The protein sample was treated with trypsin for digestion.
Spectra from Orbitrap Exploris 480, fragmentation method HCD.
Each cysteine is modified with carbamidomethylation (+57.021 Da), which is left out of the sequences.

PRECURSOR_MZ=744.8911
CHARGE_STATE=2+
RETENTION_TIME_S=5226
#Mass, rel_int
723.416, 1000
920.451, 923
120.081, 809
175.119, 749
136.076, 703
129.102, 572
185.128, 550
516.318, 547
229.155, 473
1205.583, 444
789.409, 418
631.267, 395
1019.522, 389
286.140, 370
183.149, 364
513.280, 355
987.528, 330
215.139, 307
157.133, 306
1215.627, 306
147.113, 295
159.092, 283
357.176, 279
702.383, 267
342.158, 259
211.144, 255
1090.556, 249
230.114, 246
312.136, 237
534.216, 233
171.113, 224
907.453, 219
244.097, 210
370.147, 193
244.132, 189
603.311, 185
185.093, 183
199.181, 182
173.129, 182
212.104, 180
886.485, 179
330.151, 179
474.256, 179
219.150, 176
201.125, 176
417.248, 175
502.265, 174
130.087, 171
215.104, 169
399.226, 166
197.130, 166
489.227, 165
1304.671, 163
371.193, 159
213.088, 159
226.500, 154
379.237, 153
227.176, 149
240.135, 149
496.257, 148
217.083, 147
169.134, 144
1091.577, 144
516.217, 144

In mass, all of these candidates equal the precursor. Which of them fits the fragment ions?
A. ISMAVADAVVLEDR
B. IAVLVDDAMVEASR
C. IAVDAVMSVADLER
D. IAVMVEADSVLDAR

IAVDAVMSVADLER, labeled C. Matched b and y ions stand at 4 for A, 4 for B, 13 for C and 4 for D.

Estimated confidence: secure, 99%
Fragment annotation:
175.119 y1+ +R
417.248 y3+ +LE
603.311 y5+ +AD
702.383 y6+ +V
789.409 y7+ +S
920.451 y8+ +M
1019.522 y9+ +V
1090.556 y10+ +A
1205.583 y11+ +D
1304.671 y12+ +V
185.128 b2+ +IA
399.226 b4+ +VD
886.485 b9+
157.133 a2+
286.140 internal-AVD
357.176 internal-AVDA